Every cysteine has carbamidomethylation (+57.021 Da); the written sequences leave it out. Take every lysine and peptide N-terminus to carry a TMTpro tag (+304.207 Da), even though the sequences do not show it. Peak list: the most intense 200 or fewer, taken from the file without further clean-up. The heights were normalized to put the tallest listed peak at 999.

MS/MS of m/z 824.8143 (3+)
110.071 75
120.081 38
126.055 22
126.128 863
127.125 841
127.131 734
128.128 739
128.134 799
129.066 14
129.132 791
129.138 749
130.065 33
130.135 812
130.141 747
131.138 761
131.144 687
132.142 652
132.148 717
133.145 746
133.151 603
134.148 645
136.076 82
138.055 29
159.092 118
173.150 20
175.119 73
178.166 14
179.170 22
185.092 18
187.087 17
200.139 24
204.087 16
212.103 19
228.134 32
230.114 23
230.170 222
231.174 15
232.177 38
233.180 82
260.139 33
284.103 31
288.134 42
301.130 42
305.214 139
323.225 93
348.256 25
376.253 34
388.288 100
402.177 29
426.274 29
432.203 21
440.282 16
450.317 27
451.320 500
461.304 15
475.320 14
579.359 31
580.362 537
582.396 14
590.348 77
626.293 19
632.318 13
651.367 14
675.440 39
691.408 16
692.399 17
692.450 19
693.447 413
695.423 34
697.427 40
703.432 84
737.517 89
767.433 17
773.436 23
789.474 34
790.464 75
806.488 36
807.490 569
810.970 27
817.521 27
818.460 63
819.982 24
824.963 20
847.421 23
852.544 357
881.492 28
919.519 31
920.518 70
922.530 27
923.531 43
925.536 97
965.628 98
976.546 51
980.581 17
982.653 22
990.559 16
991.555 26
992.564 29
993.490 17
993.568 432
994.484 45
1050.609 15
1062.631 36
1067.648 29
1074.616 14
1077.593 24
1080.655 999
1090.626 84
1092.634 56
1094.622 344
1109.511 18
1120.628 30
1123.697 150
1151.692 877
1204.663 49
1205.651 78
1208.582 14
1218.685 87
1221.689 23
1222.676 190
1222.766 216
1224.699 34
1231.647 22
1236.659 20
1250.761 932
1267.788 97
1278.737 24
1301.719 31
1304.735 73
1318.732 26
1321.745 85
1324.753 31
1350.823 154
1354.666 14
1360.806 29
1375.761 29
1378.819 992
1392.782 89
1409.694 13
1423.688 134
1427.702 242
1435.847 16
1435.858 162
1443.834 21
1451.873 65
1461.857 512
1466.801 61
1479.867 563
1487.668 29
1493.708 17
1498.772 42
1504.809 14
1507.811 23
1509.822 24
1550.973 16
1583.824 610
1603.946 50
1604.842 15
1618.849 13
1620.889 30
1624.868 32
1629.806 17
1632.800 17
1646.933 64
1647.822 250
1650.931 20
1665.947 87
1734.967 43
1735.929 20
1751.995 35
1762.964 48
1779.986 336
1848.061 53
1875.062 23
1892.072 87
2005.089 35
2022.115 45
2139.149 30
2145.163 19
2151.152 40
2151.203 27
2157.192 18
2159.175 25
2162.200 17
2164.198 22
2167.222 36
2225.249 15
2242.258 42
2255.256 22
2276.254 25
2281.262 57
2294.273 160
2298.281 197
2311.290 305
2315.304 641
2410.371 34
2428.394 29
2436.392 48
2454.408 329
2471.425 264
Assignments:
451.320	y1
580.362	y2
693.447	y3
807.490	y4
993.568	y5
1094.622	y6
1222.676	y7
1321.745	y8
1392.782	y9
1507.811	y10
1620.889	y11
1735.929	y12
737.517	b1
852.544	b2
965.628	b3
1080.655	b4
1151.692	b5
1250.761	b6
1378.819	b7
1479.867	b8
1665.947	b9
1779.986	b10
2022.115	b12
675.440	y3-H2O
789.474	y4-H2O
790.464	y4-NH3
976.546	y5-NH3
1077.593	y6-NH3
1204.663	y7-H2O
1205.651	y7-NH3
1375.761	y9-NH3
1360.806	b7-H2O
1461.857	b8-H2O
1762.964	b10-NH3
881.492	b10-H2O++
1875.062	b11-H2O
2005.089	b12-NH3
1123.697	a5
1222.766	a6
1350.823	a7
1451.873	a8
1751.995	a10
200.139	int VQ-CO
212.103	int QT-H2O
228.134	int VQ
230.114	int QT
260.139	int TW-CO
288.134	int TW
301.130	int WN
402.177	int TWN
159.092	W immonium
305.214	whole tag
126.128	tag reporter
127.125	tag reporter
127.131	tag reporter
128.128	tag reporter
128.134	tag reporter
129.132	tag reporter
129.138	tag reporter
130.135	tag reporter
130.141	tag reporter
131.138	tag reporter
131.144	tag reporter
132.142	tag reporter
132.148	tag reporter
133.145	tag reporter
133.151	tag reporter
134.148	tag reporter
Matches:
1. KDIDAVQTWNLEK (very strong)
Elemental formula: C93[13C]21H185N21[15N]6O32
Calculated mass: 2471.4206 Da
Backbone bonds with an ion: 12 of 12
Taxon: Rattus norvegicus
Measured neutral mass: 2471.421 Da

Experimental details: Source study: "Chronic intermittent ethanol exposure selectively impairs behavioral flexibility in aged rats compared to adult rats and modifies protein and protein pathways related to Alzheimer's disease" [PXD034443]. Biological source: Rattus norvegicus. Young adult (8 weeks) and aged (70 weeks) rats received ethanol or water by gavage every other day ten times, then were tested for spatial memory and behavioral flexibility. Hippocampal proteomes and phosphoproteomes were compared between ethanol- and water-treated rats within each age group using TMTpro multiplexing, with one plex per age group fractionated into many runs. Sample details: material: hippocampus; time: young adult (8 weeks old at start); tmt mix: ethanol gavage and water gavage rats; fraction: 6. Proteins were cut into peptides with trypsin. The instrument was Q Exactive HF.